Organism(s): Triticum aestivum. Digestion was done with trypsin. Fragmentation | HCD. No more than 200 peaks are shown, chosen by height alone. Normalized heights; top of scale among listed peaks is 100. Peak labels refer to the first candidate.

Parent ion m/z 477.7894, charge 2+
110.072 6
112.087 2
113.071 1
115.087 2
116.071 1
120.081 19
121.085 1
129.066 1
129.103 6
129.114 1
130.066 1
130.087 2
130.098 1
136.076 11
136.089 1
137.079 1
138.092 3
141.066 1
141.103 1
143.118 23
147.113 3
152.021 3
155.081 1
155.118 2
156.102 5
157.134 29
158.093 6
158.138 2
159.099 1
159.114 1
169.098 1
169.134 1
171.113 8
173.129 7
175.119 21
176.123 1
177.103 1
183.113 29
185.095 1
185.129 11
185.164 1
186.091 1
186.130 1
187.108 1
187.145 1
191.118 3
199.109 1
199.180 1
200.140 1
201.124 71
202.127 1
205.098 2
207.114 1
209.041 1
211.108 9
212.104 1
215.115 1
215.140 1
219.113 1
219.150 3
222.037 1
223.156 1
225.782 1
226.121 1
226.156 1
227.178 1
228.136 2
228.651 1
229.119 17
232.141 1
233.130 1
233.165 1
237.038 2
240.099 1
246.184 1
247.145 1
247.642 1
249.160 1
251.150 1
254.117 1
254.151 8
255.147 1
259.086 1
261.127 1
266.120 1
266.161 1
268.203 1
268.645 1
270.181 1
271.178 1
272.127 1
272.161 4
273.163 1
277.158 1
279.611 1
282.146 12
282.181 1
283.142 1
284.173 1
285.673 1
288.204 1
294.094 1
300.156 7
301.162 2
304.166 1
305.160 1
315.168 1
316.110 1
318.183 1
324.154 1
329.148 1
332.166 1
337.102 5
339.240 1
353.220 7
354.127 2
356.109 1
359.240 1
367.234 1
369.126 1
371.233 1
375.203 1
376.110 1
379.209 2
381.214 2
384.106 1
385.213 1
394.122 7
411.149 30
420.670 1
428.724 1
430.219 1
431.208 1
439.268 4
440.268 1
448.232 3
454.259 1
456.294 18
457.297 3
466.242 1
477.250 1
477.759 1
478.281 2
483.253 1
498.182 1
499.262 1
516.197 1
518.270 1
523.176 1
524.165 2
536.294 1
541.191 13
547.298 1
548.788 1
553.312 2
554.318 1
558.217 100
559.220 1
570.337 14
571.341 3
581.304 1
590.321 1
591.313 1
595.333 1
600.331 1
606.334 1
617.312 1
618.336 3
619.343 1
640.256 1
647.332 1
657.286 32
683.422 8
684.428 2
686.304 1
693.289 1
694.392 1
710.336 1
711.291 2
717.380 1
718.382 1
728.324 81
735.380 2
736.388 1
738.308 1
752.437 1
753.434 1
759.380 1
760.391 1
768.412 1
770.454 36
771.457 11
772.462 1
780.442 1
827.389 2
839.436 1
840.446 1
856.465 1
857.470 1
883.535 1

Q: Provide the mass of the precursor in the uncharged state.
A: 953.564 Da, from (m/z − 1.00728) × 2.

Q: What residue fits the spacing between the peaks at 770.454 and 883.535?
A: The step is 113.081; leucine or isoleucine (L/I) has residue mass 113.084 and matches it.

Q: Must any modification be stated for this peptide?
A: No, nothing to report.

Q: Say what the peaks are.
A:
| m/z | ion |
|---|---|
| 175.119 | y1 |
| 288.204 | y2 |
| 359.240 | y3 |
| 456.294 | y4 |
| 228.651 | y4(2+) |
| 570.337 | y5 |
| 285.673 | y5(2+) |
| 683.422 | y6 |
| 770.454 | y7 |
| 883.535 | y8 |
| 185.129 | b2 |
| 272.161 | b3 |
| 158.093 | y1-NH3 |
| 271.178 | y2-NH3 |
| 439.268 | y4-NH3 |
| 553.312 | y5-NH3 |
| 277.158 | y5-NH3(2+) |
| 752.437 | y7-H2O |
| 753.434 | y7-NH3 |
| 254.151 | b3-H2O |
| 367.234 | b4-H2O |
| 157.134 | a2 |
| 282.181 | int. PAL |
| 283.142 | int. NPA |
| 315.168 | int. SLN |
| 112.087 | immonium R-NH3 |
| 129.114 | immonium R |
| 158.138 | a2 iso1 |
| 176.123 | y1 iso1 |
| 186.130 | b2 iso1 |
| 273.163 | b3 iso1 |
| 440.268 | y4-NH3 iso1 |
| 457.297 | y4 iso1 |
| 554.318 | y5-NH3 iso1 |
| 571.341 | y5 iso1 |
| 684.428 | y6 iso1 |
| 771.457 | y7 iso1 |
| 772.462 | y7 iso2 |

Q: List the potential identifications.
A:
1. ALSLNPALR (99%)

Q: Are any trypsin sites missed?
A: None present.

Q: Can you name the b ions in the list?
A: b2 and b3.

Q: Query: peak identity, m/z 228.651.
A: At m/z 228.651 the ion is y4(2+), which denotes the last 4 residues (PALR), charge 2+.